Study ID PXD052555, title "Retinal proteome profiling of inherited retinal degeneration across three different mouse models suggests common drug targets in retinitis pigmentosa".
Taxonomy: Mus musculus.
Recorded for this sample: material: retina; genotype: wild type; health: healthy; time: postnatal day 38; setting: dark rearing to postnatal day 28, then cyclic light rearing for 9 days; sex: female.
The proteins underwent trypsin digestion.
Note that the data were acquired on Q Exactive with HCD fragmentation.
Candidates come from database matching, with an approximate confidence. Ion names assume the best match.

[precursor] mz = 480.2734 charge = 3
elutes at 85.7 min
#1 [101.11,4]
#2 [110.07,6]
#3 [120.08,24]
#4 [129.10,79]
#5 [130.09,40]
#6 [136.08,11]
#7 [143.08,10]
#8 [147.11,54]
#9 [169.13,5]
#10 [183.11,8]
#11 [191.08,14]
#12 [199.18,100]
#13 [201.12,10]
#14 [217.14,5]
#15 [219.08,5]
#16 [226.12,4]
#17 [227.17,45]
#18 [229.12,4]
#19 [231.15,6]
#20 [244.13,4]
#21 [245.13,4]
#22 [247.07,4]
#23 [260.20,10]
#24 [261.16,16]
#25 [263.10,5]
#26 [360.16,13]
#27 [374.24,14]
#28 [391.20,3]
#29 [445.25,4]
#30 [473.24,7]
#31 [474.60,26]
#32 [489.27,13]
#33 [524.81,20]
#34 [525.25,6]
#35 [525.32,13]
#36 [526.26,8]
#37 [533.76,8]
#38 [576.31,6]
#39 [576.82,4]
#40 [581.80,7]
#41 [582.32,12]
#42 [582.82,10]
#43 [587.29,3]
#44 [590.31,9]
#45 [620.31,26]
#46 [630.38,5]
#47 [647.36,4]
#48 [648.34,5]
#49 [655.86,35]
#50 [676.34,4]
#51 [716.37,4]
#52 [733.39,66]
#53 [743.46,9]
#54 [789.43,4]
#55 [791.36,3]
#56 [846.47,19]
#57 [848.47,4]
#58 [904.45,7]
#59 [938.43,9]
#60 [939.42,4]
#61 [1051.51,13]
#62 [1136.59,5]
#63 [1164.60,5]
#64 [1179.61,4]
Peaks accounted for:
101.11 → a1
120.08 → immonium F
129.10 → y1-18
130.09 → y1-17
136.08 → immonium Y
147.11 → y1
260.20 → y2
391.20 → b3
473.24 → b4-17
474.60 → prec-17^3
524.81 → y9^2
525.25 → b9-17^2
533.76 → b9^2
581.80 → b10-17^2
582.32 → y10^2
590.31 → b10^2
655.86 → y11^2
1179.61 → b10
Peptide call: KFDVGRAYELLK
Confidence: 99%
Chemical formula: C67H107N17O18; Precursor mass error: +0.3 ppm; Bond coverage: 6 of 11; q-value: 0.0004; Protein: Retinaldehyde-binding protein 1 (Rlbp1, Q9Z275); Taxon: Mus musculus; Precursor neutral mass: 1437.798 Da
Apparently also in the isolation window: ILLMDLNK (2+), giving b2 227.17, y2 261.16, y3 374.24, y4 489.27, y5 620.31, y6 733.39, y7 846.47